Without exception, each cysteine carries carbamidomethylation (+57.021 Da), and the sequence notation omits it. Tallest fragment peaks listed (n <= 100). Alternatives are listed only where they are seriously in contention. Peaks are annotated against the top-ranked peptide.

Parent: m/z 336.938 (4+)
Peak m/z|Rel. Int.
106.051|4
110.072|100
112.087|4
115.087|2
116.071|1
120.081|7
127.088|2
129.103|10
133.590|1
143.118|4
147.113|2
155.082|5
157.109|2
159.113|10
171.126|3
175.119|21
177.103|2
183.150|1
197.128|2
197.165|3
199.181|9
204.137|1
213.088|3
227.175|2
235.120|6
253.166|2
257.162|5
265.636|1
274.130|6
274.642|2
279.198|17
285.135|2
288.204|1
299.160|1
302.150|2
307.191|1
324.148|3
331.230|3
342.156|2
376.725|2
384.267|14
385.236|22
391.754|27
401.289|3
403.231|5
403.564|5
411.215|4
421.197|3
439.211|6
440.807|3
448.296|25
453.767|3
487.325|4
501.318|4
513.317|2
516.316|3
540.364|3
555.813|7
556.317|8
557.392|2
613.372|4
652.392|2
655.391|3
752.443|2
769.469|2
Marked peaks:
110.072: imm(H)
112.087: imm(R-NH3)
120.081: imm(F)
127.088: PG-CO internal
155.082: PG internal
157.109: y1-H2O
175.119: y1
199.181: LL-CO internal
213.088: PD internal
227.175: LL internal
235.120: b2
257.162: y6+++
274.130: b3-H2O
279.198: y4++
285.135: FH internal
302.150: PGF internal
342.156: GFH internal
376.725: y6-NH3++
385.236: y6++
403.231: y10+++
403.564: y10+++ M+1
411.215: a4
421.197: b4-H2O
439.211: b4
453.767: y7++
540.364: y4-NH3
555.813: y9++
556.317: y9++ M+1
557.392: y4
655.391: y5-NH3
752.443: y6-NH3
769.469: y6
Candidate: HPGFHPDLLRR - near certain
Matched intensity: 64%
From protein: Krueppel-like factor 16 (KLF16, Q9BXK1)
Organism: Homo sapiens
Residues whose order the peaks leave open: G3-F4, P6-D7, L8-R10

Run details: The sample was prepared from Homo sapiens. The protein sample was treated with trypsin for digestion. Frag. method: HCD.